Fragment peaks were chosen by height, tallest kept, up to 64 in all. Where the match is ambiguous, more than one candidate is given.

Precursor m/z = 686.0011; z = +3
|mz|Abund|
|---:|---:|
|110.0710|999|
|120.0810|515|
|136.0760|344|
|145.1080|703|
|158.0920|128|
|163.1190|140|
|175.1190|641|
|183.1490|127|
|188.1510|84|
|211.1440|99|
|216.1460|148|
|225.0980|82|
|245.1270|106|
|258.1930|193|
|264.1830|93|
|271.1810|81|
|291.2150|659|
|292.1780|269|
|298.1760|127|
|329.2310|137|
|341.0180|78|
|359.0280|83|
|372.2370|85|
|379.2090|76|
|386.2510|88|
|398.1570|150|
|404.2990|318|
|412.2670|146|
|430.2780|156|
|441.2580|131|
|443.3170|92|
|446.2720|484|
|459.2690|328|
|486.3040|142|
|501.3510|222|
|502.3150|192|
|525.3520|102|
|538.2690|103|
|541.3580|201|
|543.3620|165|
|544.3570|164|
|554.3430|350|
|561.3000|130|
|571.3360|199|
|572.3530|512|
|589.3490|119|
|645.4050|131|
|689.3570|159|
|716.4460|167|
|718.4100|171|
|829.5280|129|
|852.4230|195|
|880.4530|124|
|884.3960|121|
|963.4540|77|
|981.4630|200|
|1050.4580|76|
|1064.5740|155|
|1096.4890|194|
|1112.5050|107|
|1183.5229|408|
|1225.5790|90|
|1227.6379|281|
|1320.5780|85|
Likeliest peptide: [iTRAQ4plex]-FPLSFHSDEYQDALSR
Assignment confidence: 99%
Calculated mass: 2054.9820 Da
Share of listed intensity explained: 52%
Backbone bonds with an ion: 12 of 15
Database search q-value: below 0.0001
Protein match: N-acetylgalactosamine-6-sulfatase (Galns, Q571E4)
Residues: 450-465
Protein's organism: Mus musculus
Annotated peaks: 110.0710 (imm(H)); 145.1080 (cleaved tag); 175.1190 (y1); 120.0810 (imm(F)); 446.2720 (y4); 1183.5229 (y10); 136.0760 (imm(Y)); 292.1780 (b1); 981.4630 (y8); 571.3360 (b4-H2O); 852.4230 (y7); 1096.4890 (y9); 502.3150 (b3); 718.4100 (b5-H2O); 689.3570 (y6); 561.3000 (y5); 158.0920 (y1-NH3); 298.1760 (internal-PLS); 183.1490 (internal-PL-CO); 589.3490 (b4); 245.1270 (y2-NH3); 538.2690 (b8++); 211.1440 (internal-PL); 264.1830 (a1); 1320.5780 (y11); 225.0980 (internal-HS); 963.4540 (y8-H2O)

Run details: Species of origin: Mus musculus. Proteins were digested with trypsin. Instrument = Q Exactive.